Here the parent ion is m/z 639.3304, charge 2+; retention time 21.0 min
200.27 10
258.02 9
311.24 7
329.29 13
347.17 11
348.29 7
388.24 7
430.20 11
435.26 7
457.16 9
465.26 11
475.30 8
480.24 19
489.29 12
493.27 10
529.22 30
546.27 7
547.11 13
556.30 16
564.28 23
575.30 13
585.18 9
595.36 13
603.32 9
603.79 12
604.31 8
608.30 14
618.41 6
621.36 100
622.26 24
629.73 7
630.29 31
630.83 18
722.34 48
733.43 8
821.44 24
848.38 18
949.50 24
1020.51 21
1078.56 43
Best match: AKEQVNQSFAR
Confidence in the match: 0.99
Cleavages seen: 7 of 10
Species: Prymnesium parvum
Precursor neutral mass: 1276.646 Da
Residues the ladder does not order: S8-R11
Annotation:
480.24  y4
608.30  y5
722.34  y6
821.44  y7
949.50  y8
475.30  y8^2
1078.56  y9
603.79  y10^2
200.27  b2
329.29  b3
457.16  b4
556.30  b5
311.24  b3-H2O
630.29  precursor-H2O^2

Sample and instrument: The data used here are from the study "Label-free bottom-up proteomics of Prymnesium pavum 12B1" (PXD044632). The sample was obtained from Prymnesium parvum. Experimental condition: strain: 12B1; material: lyophilized cell pellet; extract: tryptic peptides (urea/SDS lysate). The protease here was trypsin. Fragment spectra were generated by CID and measured on Orbitrap Fusion. Fragment tolerance: 0.5 m/z.